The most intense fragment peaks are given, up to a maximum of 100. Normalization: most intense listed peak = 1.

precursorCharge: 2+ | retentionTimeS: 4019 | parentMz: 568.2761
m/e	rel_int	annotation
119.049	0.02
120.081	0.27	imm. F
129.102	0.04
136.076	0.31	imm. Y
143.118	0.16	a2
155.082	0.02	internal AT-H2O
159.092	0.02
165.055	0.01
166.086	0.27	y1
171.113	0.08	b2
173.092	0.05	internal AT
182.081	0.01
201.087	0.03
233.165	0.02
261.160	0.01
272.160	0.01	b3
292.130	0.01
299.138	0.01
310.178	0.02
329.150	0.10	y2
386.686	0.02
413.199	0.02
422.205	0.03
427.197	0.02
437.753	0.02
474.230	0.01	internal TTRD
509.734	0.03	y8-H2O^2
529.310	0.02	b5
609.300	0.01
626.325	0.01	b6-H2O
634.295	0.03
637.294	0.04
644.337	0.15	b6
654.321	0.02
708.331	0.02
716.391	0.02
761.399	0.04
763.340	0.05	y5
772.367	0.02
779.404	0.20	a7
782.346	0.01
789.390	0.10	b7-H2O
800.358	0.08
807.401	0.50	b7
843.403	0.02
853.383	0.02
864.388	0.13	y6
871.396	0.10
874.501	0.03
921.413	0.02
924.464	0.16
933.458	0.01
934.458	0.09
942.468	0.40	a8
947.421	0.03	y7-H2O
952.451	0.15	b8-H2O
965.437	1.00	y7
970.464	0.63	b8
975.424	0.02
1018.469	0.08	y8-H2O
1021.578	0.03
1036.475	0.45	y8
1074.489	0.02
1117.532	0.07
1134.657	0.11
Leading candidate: VATTRDYYF 0.99
PTMs: none | Elemental formula: C53H74N12O16 | Matched intensity: 80% | Bond coverage: 8 of 8 | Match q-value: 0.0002 | Precursor neutral mass: 1134.538 Da | Residues whose order the peaks leave open: none

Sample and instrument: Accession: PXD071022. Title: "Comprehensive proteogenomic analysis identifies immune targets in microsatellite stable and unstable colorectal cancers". The origin of the sample is Homo sapiens. Sample details: material: primary tumor tissue (colon); clinical group: colorectal signet ring cell carcinoma; extract: HLA class I peptides (W6/32 immunoprecipitation). Enzyme: none (no digestion step). Mass spectrometer: Orbitrap Ascend.